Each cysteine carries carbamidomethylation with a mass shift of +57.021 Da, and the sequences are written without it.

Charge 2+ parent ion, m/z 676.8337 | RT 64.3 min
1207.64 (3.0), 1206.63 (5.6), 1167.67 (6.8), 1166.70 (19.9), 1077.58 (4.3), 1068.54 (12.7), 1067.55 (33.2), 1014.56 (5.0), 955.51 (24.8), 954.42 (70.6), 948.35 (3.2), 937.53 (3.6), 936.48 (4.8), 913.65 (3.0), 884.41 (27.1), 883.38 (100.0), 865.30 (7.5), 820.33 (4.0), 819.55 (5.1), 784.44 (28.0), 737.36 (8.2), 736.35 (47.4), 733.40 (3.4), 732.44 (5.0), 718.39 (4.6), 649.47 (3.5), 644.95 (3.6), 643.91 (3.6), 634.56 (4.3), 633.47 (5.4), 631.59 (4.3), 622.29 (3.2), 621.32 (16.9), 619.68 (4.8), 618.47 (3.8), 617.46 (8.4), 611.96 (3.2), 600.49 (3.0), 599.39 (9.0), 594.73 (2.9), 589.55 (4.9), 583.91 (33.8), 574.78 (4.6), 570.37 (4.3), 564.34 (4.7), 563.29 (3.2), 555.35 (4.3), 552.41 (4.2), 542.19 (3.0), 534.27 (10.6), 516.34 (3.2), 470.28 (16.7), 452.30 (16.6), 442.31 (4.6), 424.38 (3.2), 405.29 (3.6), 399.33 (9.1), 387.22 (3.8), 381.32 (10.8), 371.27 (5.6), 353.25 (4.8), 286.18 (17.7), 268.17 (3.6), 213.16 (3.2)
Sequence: SVVLAFDSEEEK
Confidence in the match: 99%
Alternative assignments: none close
Modifications: none | Elemental formula: C59H93N13O23 | Calculated mass: 1351.6507 Da | Intensity explained: 81% | Cleavages seen: 11 of 11 | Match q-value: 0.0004 | Organism: Mesomycoplasma hyopneumoniae | Order not fixed by the main ion series: none
Marked peaks:
1207.64 (3.0) "b11 13C", 1206.63 (5.6) "b11", 1167.67 (6.8) "y10 13C", 1166.70 (19.9) "y10", 1077.58 (4.3) "b10", 1068.54 (12.7) "y9 13C", 1067.55 (33.2) "y9", 1014.56 (5.0) "n/a", 955.51 (24.8) "y8 13C", 954.42 (70.6) "y8", 948.35 (3.2) "n/a", 937.53 (3.6) "y8-H2O 13C", 936.48 (4.8) "y8-H2O", 913.65 (3.0) "n/a", 884.41 (27.1) "y7 13C", 883.38 (100.0) "y7", 865.30 (7.5) "n/a", 820.33 (4.0) "n/a", 819.55 (5.1) "b8", 784.44 (28.0) "n/a", 737.36 (8.2) "y6 13C", 736.35 (47.4) "y6", 733.40 (3.4) "n/a", 732.44 (5.0) "b7", 718.39 (4.6) "y6-H2O", 649.47 (3.5) "n/a", 644.95 (3.6) "n/a", 643.91 (3.6) "n/a", 634.56 (4.3) "n/a", 633.47 (5.4) "y11 2+", 631.59 (4.3) "n/a", 622.29 (3.2) "y5 13C", 621.32 (16.9) "y5", 619.68 (4.8) "n/a", 618.47 (3.8) "b6 13C", 617.46 (8.4) "b6", 611.96 (3.2) "n/a", 600.49 (3.0) "b6-H2O 13C", 599.39 (9.0) "b6-H2O", 594.73 (2.9) "n/a", 589.55 (4.9) "n/a", 583.91 (33.8) "y10 2+", 574.78 (4.6) "n/a", 570.37 (4.3) "n/a", 564.34 (4.7) "n/a", 563.29 (3.2) "n/a", 555.35 (4.3) "n/a", 552.41 (4.2) "n/a", 542.19 (3.0) "n/a", 534.27 (10.6) "y4", 516.34 (3.2) "y4-H2O", 470.28 (16.7) "b5", 452.30 (16.6) "b5-H2O", 442.31 (4.6) "n/a", 424.38 (3.2) "n/a", 405.29 (3.6) "y3", 399.33 (9.1) "b4", 387.22 (3.8) "y3-H2O", 381.32 (10.8) "b4-H2O", 371.27 (5.6) "a4", 353.25 (4.8) "n/a", 286.18 (17.7) "b3", 268.17 (3.6) "b3-H2O", 213.16 (3.2) "n/a"

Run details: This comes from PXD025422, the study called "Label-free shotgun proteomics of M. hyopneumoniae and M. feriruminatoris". The study's record names Mesomycoplasma hyopneumoniae 232 and Mycoplasma feriruminatoris. Proteins were proteolysed with trypsin. Mass spectrometer LTQ Orbitrap Velos, fragmentation CID. Low-resolution MS/MS; allow 0.5 m/z on fragment masses.